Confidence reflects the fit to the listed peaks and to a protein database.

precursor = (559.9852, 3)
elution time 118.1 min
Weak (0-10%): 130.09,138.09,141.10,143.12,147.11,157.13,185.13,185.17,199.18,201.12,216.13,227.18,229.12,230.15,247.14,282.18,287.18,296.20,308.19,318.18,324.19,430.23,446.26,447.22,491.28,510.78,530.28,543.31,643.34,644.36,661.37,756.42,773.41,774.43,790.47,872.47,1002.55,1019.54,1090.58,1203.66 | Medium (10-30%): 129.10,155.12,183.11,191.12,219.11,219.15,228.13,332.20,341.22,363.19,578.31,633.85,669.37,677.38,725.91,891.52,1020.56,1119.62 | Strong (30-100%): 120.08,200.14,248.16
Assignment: NLLAFVETLVSKDTK
How sure: 99%
Molecular formula: C76H128N18O24 | Theoretical neutral mass: 1676.9349 Da | Explained intensity: 83% | Bonds covered: 13 of 14 | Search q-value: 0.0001
Peak labels: 147.11: y1; 248.16: y2; 363.19: y3; 491.28: y4; 578.31: y5; 677.38: y6; 790.47: y7; 891.52: y8; 446.26: y8²⁺; 1020.56: y9; 510.78: y9²⁺; 1119.62: y10; 633.85: y11²⁺; 669.37: y12²⁺; 725.91: y13²⁺; 228.13: b2; 341.22: b3; 129.10: y1-H2O; 130.09: y1-NH3; 230.15: y2-H2O; 1002.55: y9-H2O; 324.19: b3-NH3; 200.14: a2; 157.13: int(LA-CO); 185.13: int(LA); 191.12: int(AF-CO); 199.18: int(LL-CO); 201.12: int(VE-CO); 216.13: int(SK); 219.11: int(AF); 219.15: int(FV-CO); 227.18: int(LL); 229.12: int(VE); 247.14: int(FV); 318.18: int(AFV); 332.20: int(LAF); 430.23: int(VSKD); 120.08: Imm-F

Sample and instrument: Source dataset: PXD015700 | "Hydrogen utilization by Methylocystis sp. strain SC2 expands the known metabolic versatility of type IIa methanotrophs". Sample source (organism): Methylocystis hydrogenophila. Conditions of this sample: strain: SC2; material: cells. Proteins were digested with trypsin. The instrument was Q Exactive.